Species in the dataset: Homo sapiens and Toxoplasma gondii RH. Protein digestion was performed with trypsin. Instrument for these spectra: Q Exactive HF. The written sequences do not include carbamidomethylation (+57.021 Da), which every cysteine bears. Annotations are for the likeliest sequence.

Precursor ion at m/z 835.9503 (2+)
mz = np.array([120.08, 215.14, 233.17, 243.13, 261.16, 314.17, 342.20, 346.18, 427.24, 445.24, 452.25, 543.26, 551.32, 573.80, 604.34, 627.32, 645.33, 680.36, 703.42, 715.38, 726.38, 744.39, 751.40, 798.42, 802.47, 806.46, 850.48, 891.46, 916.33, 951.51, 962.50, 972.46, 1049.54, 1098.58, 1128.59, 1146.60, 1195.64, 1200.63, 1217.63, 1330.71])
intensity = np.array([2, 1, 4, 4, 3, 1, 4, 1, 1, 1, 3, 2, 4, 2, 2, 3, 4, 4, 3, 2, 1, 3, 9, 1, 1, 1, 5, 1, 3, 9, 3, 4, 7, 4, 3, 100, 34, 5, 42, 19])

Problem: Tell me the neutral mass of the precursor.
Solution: Subtract 1.00728 from the m/z and multiply the result by 2: 1669.886 Da.

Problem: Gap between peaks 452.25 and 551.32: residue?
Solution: Here the gap is 99.07, a match for valine (V) with its residue mass of 99.07.

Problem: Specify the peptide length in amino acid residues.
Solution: Peptide length = 15 residues.

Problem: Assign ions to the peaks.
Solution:
y4	452.25
y5	551.32
y6	680.36
y7	751.40
y8	850.48
y9	951.51
y10	1098.58
y11	1195.64
b2	261.16
a2	233.17
PFT internal	346.18
PFTV internal	445.24
PFTVAE internal	645.33
imm(F)	120.08

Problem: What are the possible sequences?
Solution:
1) FLSQPFTVAEVFTGK (0.99)